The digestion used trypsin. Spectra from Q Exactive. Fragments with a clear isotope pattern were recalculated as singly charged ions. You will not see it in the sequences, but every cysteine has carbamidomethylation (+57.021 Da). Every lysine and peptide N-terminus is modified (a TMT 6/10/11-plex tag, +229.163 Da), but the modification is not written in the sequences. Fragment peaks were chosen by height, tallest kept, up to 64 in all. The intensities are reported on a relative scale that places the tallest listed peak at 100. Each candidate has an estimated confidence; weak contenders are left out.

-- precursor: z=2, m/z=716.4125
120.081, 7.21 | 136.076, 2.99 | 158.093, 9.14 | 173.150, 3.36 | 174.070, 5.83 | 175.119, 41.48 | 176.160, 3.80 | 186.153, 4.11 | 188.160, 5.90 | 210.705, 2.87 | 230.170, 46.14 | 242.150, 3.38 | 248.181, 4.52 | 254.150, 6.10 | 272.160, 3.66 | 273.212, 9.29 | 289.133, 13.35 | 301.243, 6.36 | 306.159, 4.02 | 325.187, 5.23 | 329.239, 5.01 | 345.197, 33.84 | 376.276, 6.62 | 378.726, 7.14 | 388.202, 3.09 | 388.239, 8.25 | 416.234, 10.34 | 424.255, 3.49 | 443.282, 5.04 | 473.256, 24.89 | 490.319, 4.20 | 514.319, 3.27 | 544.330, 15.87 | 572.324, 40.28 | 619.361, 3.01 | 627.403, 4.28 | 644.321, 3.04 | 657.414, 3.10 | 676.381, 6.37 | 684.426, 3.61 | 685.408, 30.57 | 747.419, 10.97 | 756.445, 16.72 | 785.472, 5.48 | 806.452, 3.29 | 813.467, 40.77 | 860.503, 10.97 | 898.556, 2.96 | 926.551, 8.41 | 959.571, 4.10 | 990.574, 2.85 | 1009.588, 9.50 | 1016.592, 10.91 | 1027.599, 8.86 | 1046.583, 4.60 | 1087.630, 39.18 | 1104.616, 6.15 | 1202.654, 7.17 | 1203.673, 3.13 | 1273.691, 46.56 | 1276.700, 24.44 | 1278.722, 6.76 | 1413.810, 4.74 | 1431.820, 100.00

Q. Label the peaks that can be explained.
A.
ion	m/z
y1 +R	175.119
y2 +M	306.159
y5 +LTV	619.361
y6 +G	676.381
y7 +A	747.419
y8 +I	860.503
y9 +V	959.571
y10 +G	1016.592
y11 +A	1087.630
b1 +D	345.197
b2 +A	416.234
b3 +G	473.256
b4 +V	572.324
b5 +I	685.408
b6 +A	756.445
b7 +G	813.467
b8 +L	926.551
b9 +T	1027.599
y1-NH3	158.093
y2-NH3	289.133
y3-NH3	388.202
b9-H2O	1009.588
a2	388.239
a4	544.330
a5	657.414
a7	785.472
a8	898.556
p	1431.820
internal IAG	242.150
internal GLT-H2O	254.150
internal GLT	272.160
intact tag	230.170

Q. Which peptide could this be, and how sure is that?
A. DAGVIAGLTVMR
Confidence: very strong

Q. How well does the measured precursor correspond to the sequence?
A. Referenced to the computed m/z of 716.4132, the error is -1.0 ppm.

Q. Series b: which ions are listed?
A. b1, b2, b3, b4, b5, b6, b7, b8 and b9.

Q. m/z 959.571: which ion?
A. m/z 959.571 is y9: the last 9 residues (VIAGLTVMR), charge 1+.